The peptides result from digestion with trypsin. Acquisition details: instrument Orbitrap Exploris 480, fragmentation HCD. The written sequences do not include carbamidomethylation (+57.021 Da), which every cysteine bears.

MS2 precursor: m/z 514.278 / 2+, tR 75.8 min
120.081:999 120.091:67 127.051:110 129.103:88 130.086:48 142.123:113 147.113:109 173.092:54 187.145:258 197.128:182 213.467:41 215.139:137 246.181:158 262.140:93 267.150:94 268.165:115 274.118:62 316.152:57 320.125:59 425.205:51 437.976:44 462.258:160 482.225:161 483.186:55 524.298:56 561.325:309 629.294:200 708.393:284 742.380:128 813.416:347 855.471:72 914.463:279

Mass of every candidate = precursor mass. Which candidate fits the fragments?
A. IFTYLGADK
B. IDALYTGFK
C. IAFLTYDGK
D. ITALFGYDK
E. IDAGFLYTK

Candidate D, ITALFGYDK.

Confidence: very strong
Peak identities:
mz,ion
147.113,y1
262.140,y2
425.205,y3
482.225,y4
629.294,y5
742.380,y6
813.416,y7
914.463,y8
215.139,b2
129.103,y1-18
130.086,y1-17
197.128,b2-18
268.165,b3-18
187.145,a2
173.092,internal TA
483.186,internal FGYD
120.081,imm F
Probably mixed in: GDFFVTDVK, charge 2, m/z 514.26; its peaks: y2 246.181, b3 320.125, y4 462.258, y5 561.325, y6 708.393